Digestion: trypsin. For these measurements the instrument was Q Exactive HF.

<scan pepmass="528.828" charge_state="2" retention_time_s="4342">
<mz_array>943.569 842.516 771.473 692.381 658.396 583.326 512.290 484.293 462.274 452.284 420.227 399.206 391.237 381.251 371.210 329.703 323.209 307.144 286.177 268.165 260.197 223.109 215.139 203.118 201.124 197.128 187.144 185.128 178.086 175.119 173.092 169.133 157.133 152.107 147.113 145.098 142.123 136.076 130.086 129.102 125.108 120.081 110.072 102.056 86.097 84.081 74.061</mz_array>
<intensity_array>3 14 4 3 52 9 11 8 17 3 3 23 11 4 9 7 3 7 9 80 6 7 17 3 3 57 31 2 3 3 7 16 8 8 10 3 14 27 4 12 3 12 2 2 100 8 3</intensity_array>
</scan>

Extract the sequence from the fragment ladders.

A neutral mass of 1055.641 Da follows from the precursor at m/z 528.828 with charge 2+.

y series from the C-terminal end, starting value H2O + H+ (19.018):
y1 147.113: +128.095 = K
y2 260.197: +113.084 = L/I
y3 391.237: +131.040 = M
y4 462.274: +71.037 = A
y6 658.396: +196.122 = a mass that would fit P + V
y7 771.473: +113.077 = L/I
y8 842.516: +71.043 = A
y9 943.569: +101.053 = T
How far from the last y ion to MH+? 113.08 = L/I

b ladder from the N-terminus, baseline proton = 1.007:
b2 215.139: +214.132 = a mass that would fit L/I + T
b3 286.177: +71.038 = A

These steps get as far as LTAL{196.122}AMLK, leaving the gaps open. Mass does not tell L from I, so L stands for either.

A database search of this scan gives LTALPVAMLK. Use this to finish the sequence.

PV accounts for the 196.122 gap (calc. 196.121).
Its calculated mass is 1055.641 Da, and the precursor gives 1055.641.

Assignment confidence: firm, 99%
Assigned peaks: 74.061 -> Imm-T; 84.081 -> Imm-K-NH3; 86.097 -> Imm-L/I; 129.102 -> y1-H2O; 130.086 -> y1-NH3; 145.098 -> internal TA-CO; 147.113 -> y1; 157.133 -> internal AL-CO; 173.092 -> internal TA; 185.128 -> internal AL; 187.144 -> a2; 197.128 -> b2-H2O; 215.139 -> b2; 260.197 -> y2; 268.165 -> b3-H2O; 286.177 -> b3; 329.703 -> y6 2+; 381.251 -> b4-H2O; 391.237 -> y3; 399.206 -> internal PVAM; 462.274 -> y4; 512.290 -> internal PVAML; 658.396 -> y6; 771.473 -> y7; 842.516 -> y8; 943.569 -> y9